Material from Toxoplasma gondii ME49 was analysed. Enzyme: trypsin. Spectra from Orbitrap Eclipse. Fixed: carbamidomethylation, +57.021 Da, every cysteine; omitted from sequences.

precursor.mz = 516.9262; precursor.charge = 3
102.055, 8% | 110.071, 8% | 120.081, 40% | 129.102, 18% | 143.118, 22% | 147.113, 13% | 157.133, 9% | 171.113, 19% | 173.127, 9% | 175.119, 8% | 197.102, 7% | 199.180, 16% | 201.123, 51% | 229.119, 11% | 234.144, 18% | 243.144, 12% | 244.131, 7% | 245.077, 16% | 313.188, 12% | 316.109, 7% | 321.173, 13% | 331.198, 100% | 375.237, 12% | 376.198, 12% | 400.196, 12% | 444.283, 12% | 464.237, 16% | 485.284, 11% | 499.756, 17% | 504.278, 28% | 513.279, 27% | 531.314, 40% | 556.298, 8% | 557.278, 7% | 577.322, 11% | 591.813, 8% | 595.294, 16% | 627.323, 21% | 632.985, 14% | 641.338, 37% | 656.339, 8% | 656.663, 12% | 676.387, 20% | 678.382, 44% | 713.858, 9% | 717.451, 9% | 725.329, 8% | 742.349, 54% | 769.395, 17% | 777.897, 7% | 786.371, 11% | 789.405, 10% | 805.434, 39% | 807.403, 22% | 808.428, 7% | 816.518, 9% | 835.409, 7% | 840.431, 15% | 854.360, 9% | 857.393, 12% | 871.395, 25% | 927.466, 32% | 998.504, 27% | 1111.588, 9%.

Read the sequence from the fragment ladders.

The uncharged mass of the precursor at m/z 516.9262 (3+) is 1547.757 Da.

y series, C-terminal residue first, counted from water plus a proton (19.018):
y1 147.113: +128.095 = K
y2 234.144: +87.031 = S
y3 331.198: +97.054 = P
y4 444.283: +113.085 = L/I
y5 531.314: +87.031 = S
y6 678.382: +147.068 = F
Beyond the last y ion, up to the whole peptide (MH+): 870.38 = residues not identified by this step

Series: b; read from: N-terminus; start: a proton (1.007):
b? 400.196: +399.189 = residues not identified by this step
b? 513.279: +113.083 = L/I
b? 627.323: +114.044 = N
b? 742.349: +115.026 = D
b? 871.395: +129.046 = E

Combined: {399.189}LNDEFSLPSK. These steps give only the mass of each gap. Any L could be I.

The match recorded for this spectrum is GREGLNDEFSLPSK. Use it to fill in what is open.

399.189 = GREG (calculated 399.187)
Its calculated mass is 1547.758 Da, and the precursor gives 1547.757.

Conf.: 99%
Marked peaks:
- 102.055: Imm-E
- 120.081: Imm-F
- 129.102: y1-H2O
- 147.113: y1
- 173.127: internal SL-CO
- 197.102: b2-NH3
- 201.123: internal SL
- 234.144: y2
- 245.077: internal DE
- 313.188: y3-H2O
- 331.198: y3
- 400.196: b4
- 444.283: y4
- 485.284: a5
- 513.279: b5
- 531.314: y5
- 595.294: y11-NH3 2+
- 627.323: b6
- 678.382: y6
- 725.329: b7-NH3
- 742.349: b7
- 854.360: b8-NH3
- 871.395: b8
Probably mixed in: VALNDKDEALASAQHELSR, charge 4, m/z 517.52; its peaks: b2 171.113, y1 175.119, y3 375.237, y4 504.278, y5 641.338, y6 769.395, y7 840.431, y8 927.466, y9 998.504, y10 1111.588